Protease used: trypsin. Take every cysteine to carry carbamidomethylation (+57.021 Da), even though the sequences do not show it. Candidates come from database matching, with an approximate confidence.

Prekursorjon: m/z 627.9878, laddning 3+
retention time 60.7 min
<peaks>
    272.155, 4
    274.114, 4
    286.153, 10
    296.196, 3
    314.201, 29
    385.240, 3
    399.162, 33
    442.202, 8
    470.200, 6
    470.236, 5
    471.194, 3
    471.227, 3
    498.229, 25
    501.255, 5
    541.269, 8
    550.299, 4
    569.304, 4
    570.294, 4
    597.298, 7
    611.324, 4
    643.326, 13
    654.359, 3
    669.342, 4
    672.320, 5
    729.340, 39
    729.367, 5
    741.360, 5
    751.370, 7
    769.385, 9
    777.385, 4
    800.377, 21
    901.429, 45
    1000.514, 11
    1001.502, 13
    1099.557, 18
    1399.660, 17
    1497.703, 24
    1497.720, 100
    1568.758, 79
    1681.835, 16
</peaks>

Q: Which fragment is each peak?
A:
- 286.153: int WV
- 296.196: b3-H2O
- 314.201: b3
- 385.240: b4
- 399.162: int PDW
- 442.202: y8-H2O^2+
- 470.200: int APDW
- 498.229: int PDWV
- 541.269: y10-H2O^2+
- 597.298: int PDWVV
- 643.326: y11^2+
- 672.320: y5
- 729.340: y6
- 800.377: y7
- 901.429: y8
- 1099.557: y10
- 1497.720: y13
- 1568.758: y14
- 1681.835: y15

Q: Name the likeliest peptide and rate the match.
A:
- SLIAPDWVVTAGHCISR | 99%

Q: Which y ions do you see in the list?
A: y5, y6, y7, y8, y10, y11, y13, y14 and y15.